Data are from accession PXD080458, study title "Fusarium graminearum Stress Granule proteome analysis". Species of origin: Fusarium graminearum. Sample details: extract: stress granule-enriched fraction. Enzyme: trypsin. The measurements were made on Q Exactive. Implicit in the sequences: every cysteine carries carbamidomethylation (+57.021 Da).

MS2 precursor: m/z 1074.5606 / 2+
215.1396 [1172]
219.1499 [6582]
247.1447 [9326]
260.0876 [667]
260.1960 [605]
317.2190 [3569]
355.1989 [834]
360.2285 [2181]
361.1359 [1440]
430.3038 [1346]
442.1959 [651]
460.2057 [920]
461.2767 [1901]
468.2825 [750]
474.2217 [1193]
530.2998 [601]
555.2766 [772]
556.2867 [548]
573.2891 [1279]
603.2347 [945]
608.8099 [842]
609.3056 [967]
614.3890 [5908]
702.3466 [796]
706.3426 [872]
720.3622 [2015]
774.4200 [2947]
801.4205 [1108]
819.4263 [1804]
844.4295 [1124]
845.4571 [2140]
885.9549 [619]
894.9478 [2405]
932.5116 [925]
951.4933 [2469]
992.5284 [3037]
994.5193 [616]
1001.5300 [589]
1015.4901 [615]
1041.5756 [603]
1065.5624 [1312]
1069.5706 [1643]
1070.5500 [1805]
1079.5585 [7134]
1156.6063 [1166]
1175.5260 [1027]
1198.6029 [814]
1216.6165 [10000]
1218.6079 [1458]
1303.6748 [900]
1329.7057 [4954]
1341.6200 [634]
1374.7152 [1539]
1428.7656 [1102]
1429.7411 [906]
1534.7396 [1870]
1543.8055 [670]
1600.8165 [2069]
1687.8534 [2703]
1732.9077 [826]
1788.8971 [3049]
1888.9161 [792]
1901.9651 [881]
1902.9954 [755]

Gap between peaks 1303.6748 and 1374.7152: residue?
The gap amounts to 71.0404; the matching residue is alanine (A) at residue mass 71.0371.

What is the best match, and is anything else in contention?
  FVITSGDVIHSFACPSLGIK, very high, 99%

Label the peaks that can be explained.
215.1396 is int. IT; 219.1499 is a2; 247.1447 is b2; 260.0876 is int. SGD; 260.1960 is y2; 317.2190 is y3; 355.1989 is int. PSLG; 360.2285 is b3; 361.1359 is int. TSGD; 430.3038 is y4; 461.2767 is b4; 468.2825 is int. PSLGI; 530.2998 is b5-H2O; 608.8099 is y11++; 614.3890 is y6; 702.3466 is b7-H2O; 720.3622 is b7; 774.4200 is y7; 801.4205 is b8-H2O; 819.4263 is b8; 844.4295 is y16++; 845.4571 is y8; 885.9549 is y17-H2O++; 894.9478 is y17++; 932.5116 is b9; 951.4933 is y18++; 992.5284 is y9; 1041.5756 is a10; 1065.5624 is prec-H2O++; 1069.5706 is b10; 1079.5585 is y10; 1156.6063 is b11; 1198.6029 is y11-H2O; 1216.6165 is y11; 1303.6748 is b12; 1329.7057 is y12; 1374.7152 is b13; 1428.7656 is y13; 1534.7396 is b14; 1543.8055 is y14; 1600.8165 is y15; 1687.8534 is y16; 1788.8971 is y17; 1888.9161 is b18

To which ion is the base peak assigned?
The signal at m/z 1216.6165 is annotated y11: the last 11 residues (HSFACPSLGIK), charge 1+.

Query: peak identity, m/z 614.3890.
m/z 614.3890 = y6; the last 6 residues (PSLGIK), charge 1+.